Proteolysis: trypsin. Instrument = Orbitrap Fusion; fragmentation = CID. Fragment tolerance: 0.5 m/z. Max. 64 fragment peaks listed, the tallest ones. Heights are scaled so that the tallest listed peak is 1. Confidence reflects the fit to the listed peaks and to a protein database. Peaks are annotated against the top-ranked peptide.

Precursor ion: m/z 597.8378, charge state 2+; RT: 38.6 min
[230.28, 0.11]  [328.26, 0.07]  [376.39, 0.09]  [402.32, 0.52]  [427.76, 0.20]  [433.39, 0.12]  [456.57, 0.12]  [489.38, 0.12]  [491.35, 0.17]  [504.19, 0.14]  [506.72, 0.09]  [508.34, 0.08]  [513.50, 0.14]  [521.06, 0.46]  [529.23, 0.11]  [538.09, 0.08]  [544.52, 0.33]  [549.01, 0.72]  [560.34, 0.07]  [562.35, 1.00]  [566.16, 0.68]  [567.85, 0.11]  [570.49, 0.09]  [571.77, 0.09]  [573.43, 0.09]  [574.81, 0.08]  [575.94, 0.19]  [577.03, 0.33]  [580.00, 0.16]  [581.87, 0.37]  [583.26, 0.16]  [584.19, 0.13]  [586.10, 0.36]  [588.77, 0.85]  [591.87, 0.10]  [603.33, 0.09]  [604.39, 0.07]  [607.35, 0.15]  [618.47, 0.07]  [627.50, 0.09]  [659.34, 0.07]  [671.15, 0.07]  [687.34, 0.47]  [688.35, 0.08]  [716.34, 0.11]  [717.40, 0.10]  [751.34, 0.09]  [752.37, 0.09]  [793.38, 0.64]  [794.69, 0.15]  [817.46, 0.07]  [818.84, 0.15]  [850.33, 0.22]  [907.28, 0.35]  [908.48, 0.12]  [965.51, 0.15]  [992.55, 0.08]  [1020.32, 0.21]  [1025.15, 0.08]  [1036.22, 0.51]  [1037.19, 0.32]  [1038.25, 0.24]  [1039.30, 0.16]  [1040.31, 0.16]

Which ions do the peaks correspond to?
508.34	y4
607.35	y5
793.38	y7
402.32	b2
489.38	b3
687.34	b5
850.33	b6
907.28	b7
1020.32	b8
328.26	y3-NH3
560.34	a4
659.34	a5
992.55	a8
588.77	precursor-H2O++

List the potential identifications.
- [+229.1629]-GDSVVYGLR | 99%

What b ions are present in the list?
b2, b3, b5, b6, b7 and b8.

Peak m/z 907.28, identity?
m/z 907.28 = b7; the first 7 residues (GDSVVYG), charge 1+.

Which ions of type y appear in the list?
y4, y5 and y7.

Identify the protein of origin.
Osteopontin (SPP1, P10451), residues 160 to 168.